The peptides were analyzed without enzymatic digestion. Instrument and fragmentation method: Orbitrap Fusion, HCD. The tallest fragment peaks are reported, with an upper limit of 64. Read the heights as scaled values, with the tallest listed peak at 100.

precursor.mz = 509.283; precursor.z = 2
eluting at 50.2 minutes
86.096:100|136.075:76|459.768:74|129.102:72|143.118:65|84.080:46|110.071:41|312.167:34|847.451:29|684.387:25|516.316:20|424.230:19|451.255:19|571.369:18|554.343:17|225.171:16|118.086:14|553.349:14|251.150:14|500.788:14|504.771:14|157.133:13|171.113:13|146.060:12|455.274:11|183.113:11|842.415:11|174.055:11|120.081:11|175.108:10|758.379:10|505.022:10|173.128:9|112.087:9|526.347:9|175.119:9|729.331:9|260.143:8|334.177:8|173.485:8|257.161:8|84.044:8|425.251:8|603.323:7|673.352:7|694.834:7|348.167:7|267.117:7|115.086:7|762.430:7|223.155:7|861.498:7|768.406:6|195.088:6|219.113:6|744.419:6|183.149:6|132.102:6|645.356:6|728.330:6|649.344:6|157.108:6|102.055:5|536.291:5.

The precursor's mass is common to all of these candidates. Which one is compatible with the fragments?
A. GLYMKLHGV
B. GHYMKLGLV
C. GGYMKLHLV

Answer: A (GLYMKLHGV). The b and y ions that match come to 10 for A, 2 for B and 1 for C.

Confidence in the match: 99%
Matched peaks: 84.08 (immonium K-NH3); 86.10 (immonium L/I); 110.07 (immonium H); 118.09 (y1+); 136.08 (immonium Y); 143.12 (a2+); 171.11 (b2+); 175.11 (y2+); 195.09 (internal-HG); 223.16 (internal-LH-CO); 251.15 (internal-LH); 260.14 (internal-MK); 312.17 (y3+); 334.18 (b3+); 424.23 (y7++); 425.25 (y4+); 536.29 (internal-LYMK); 553.35 (y5+); 684.39 (y6+); 847.45 (y7+)